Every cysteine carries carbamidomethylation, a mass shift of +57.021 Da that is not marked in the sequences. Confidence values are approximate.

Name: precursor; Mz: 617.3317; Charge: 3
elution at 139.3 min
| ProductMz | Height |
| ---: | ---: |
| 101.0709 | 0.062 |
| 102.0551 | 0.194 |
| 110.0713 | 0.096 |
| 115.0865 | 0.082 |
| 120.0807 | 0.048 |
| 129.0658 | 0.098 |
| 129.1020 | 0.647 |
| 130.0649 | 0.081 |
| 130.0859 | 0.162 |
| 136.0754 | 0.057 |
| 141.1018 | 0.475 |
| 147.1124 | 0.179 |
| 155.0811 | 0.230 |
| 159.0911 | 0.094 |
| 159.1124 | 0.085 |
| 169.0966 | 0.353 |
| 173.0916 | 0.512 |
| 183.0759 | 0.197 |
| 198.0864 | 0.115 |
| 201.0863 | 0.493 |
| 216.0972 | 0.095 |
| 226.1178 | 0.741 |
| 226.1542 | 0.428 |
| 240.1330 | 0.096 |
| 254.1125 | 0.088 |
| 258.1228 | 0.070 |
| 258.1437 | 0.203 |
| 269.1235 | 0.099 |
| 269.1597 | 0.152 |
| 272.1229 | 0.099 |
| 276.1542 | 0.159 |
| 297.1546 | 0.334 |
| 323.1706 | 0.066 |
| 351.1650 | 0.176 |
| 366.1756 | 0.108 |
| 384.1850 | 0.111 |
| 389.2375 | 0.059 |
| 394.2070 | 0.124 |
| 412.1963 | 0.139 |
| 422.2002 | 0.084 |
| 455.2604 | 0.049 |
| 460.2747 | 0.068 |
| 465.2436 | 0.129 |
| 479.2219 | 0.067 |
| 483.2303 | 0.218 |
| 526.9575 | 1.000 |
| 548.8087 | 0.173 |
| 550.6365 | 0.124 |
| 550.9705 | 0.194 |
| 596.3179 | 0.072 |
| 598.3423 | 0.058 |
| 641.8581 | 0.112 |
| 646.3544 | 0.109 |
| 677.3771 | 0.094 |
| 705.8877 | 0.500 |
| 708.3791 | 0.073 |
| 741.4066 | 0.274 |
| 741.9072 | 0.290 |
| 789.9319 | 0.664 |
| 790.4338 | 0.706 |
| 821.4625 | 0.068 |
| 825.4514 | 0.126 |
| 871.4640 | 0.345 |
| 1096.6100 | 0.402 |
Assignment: EAAPAGASVPKPQWAIEK
Assignment confidence: 99%
Not ruled out: none in contention
Mods: none
Molecular formula: C84H132N22O25
Calculated mass: 1848.9734 Da
Explained intensity: 89%
From protein: Prion-like-, putative (Bma-ketn-1, A0A4E9FQM8)
Protein positions: 4262-4279
Species: Brugia malayi
Observed mass: 1848.973 Da
Stretches of unproven order: E1-A2, P10-K11, P12-Q13
Peak identities: y1 147.1124, y2 276.1542, y3 389.2375, y4 460.2747, y5 646.3544, y7 871.4640, y9 1096.6100, y9++ 548.8087, y10++ 598.3423, y11++ 641.8581, y12++ 677.3771, y13++ 705.8877, y14++ 741.4066, y15++ 789.9319, y15+++ 526.9575, y16++ 825.4514, y16+++ 550.6365, b2 201.0863, b3 272.1229, y1-H2O 129.1020, y1-NH3 130.0859, y2-H2O 258.1437, b2-H2O 183.0759, b3-H2O 254.1125, b4-H2O 351.1650, b5-H2O 422.2002, b6-H2O 479.2219, a1 102.0551, a2 173.0916, internal-AG 129.0658, internal-AP-CO 141.1018, internal-AP 169.0966, internal-GAS-H2O 198.0864, internal-GAS 216.0972, internal-PQ 226.1178, internal-PK 226.1542, internal-AAP 240.1330, internal-WA 258.1228, internal-APAG 297.1546, internal-PAGAS 384.1850, internal-PQW 412.1963, internal-PQWA 483.2303, internal-PQWAI 596.3179, internal-PKPQWA 708.3791, Imm-Q 101.0709, Imm-W 159.0911, y16+++ M+1 550.9705, y14++ M+1 741.9072, y15++ M+1 790.4338

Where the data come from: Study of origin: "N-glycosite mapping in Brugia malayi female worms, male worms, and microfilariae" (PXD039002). The sample under study is from Brugia malayi. The study maps N-linked glycosylation sites across the proteome of the filarial parasite Brugia malayi at three host stages: adult female worms, adult male worms and microfilariae. Tryptic peptides were deglycosylated with PNGase F in 18O water, either without enrichment (total) or after Fbs1-GYR enrichment of N-glycopeptides. Each stage sample was a pooled lysate analysed in technical triplicate. The sample: material: whole worms; time: adult male; treatment: PNGase F deglycosylation in 18O water; extract: total tryptic peptides (no enrichment). The enzyme used for digestion was trypsin. Data were collected on Q Exactive.